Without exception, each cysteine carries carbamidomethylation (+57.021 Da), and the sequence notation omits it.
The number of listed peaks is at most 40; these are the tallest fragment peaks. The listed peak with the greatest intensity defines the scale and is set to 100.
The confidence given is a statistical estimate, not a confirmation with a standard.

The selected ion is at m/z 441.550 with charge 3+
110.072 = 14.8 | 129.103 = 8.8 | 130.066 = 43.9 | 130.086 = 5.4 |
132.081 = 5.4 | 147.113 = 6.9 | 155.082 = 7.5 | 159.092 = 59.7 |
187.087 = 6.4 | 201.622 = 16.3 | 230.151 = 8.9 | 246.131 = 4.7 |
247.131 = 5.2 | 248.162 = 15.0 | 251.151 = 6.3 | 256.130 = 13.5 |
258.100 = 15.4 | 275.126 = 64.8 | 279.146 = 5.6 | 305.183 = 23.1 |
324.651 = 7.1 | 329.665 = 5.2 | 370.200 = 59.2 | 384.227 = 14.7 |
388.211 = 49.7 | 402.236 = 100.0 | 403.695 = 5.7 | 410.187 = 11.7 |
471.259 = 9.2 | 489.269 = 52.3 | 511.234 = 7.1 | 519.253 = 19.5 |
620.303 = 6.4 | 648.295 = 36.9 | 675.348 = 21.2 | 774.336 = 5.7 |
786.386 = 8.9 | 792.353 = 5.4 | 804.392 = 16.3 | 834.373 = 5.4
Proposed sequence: HHLMEWSPGTK 99%
PTMs: none | Backbone bonds with an ion: 9 of 10 | Protein match: Uncharacterized protein C1orf94 (C1orf94, Q6P1W5) | Position in protein: 333-343 | Species: Homo sapiens | Neutral mass: 1321.628 Da
Fragment matches:
402.236,y(4)
275.126,b(2)
159.092,Imm-W
370.200,b(3)-H2O
489.269,y(5)
388.211,b(3)
648.295,b(5)
305.183,y(3)
675.348,y(6)
519.253,b(4)
201.622,y(4)^2+
804.392,y(7)
248.162,y(2)
110.072,Imm-H
384.227,y(4)-H2O
256.130,internal PGT
471.259,y(5)-H2O
786.386,y(7)-H2O
230.151,y(2)-H2O
129.103,y(1)-H2O
155.082,internal PG
324.651,b(5)^2+
511.234,internal HLME
147.113,y(1)
620.303,a(5)
251.151,internal HL
834.373,b(6)
130.086,y(1)-NH3
247.131,a(2)
329.665,y(6)-NH3^2+

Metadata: The sample under study is from Homo sapiens. The protein sample was treated with trypsin for digestion. Fragmentation was carried out by HCD.